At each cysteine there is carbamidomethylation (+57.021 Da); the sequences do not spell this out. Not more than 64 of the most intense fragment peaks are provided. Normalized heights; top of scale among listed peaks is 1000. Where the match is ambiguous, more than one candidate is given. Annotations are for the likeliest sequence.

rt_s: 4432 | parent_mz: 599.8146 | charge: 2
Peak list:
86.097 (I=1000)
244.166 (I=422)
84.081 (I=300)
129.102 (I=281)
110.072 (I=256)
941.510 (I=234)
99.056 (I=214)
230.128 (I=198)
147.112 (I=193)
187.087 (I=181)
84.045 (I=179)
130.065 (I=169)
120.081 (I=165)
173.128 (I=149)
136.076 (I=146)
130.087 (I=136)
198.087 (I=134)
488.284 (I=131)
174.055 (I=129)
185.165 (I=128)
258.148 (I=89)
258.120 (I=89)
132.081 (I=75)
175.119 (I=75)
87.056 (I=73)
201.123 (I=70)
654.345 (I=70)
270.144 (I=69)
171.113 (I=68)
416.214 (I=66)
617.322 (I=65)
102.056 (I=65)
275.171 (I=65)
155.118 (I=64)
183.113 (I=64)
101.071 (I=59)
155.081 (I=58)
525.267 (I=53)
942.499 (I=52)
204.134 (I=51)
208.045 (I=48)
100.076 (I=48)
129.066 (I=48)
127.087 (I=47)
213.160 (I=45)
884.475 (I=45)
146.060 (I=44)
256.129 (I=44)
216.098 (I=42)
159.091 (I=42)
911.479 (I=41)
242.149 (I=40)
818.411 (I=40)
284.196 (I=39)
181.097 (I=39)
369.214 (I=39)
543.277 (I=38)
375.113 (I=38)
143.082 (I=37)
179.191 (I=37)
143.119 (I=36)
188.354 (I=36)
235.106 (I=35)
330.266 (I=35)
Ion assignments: y1 147.11, y2 204.13, y3 275.17, y6 488.28, y7 617.32, y10 884.48, y11 941.51, b2 258.12, y1-H2O 129.10, y1-NH3 130.09, y3-NH3 258.15, a2 230.13, imm(E-H2O) 84.05, imm(K-NH3) 84.08, imm(L/I) 86.10, imm(E) 102.06, imm(W) 159.09
Top candidate: AWGPGLEGGVAGK
How sure: confident, 99%
Close rivals: nothing close
Formula: C54H83N15O16; Monoisotopic mass: 1197.6142 Da; Precursor mass error: +0.4 ppm; Explained intensity: 45%; From protein: Filamin-A-like (FLNA, A0A674G9F2); Protein positions: 577-589; Organism: Taeniopygia guttata

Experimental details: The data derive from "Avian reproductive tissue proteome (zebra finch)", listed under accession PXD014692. The sample comes from Taeniopygia guttata. Recorded for this sample: run type: fraction series; extract: RIPA buffer protein extract, SDS-PAGE in-gel tryptic digest. The digest was prepared with trypsin. Instrument: Q Exactive; fragmentation: HCD.